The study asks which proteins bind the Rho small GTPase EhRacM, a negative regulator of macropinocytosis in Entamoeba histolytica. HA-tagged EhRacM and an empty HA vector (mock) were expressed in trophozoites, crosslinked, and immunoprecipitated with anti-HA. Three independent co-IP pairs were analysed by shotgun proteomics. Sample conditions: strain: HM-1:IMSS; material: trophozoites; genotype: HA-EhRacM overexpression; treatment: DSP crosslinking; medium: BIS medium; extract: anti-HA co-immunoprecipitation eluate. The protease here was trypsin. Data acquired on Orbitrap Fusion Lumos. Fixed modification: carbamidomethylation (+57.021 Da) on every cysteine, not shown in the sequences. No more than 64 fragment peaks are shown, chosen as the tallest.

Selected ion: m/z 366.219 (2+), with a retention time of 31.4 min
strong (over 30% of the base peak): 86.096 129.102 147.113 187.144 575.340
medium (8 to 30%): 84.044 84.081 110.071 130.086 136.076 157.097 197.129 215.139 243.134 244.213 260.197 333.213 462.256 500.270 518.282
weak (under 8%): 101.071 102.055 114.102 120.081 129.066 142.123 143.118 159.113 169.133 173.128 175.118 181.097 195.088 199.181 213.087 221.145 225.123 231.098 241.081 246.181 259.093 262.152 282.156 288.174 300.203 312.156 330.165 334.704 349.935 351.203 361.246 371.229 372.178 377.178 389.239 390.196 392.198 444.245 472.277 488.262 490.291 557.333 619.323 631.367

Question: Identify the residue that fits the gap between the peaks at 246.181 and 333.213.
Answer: The gap comes to 87.032. The residue that fits is serine (S), residue mass 87.032.

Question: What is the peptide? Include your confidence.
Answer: GVIESVK, 0.98

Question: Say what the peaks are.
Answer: 129.102 [a(2)]; 86.096 [imm L/I]; 147.113 [y(1)]; 575.340 [y(5)]; 84.081 [imm K-NH3]; 130.086 [y(1)-NH3]; 84.044 [imm E-H2O]; 215.139 [int(IE-CO)]; 333.213 [y(3)]; 462.256 [y(4)]; 157.097 [b(2)]; 243.134 [int(IE)]; 102.055 [imm E]; 330.165 [int(IES)]; 444.245 [y(4)-H2O]; 246.181 [y(2)]; 312.156 [int(IES-H2O)]; 225.123 [int(IE-H2O)]; 288.174 [y(5)^2]; 557.333 [y(5)-H2O]

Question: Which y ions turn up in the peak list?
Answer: y1, y2, y3, y4 and y5.

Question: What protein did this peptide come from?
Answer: EH-domain containing protein, putative (EHI_152680, C4LSV2), residues 200 to 206.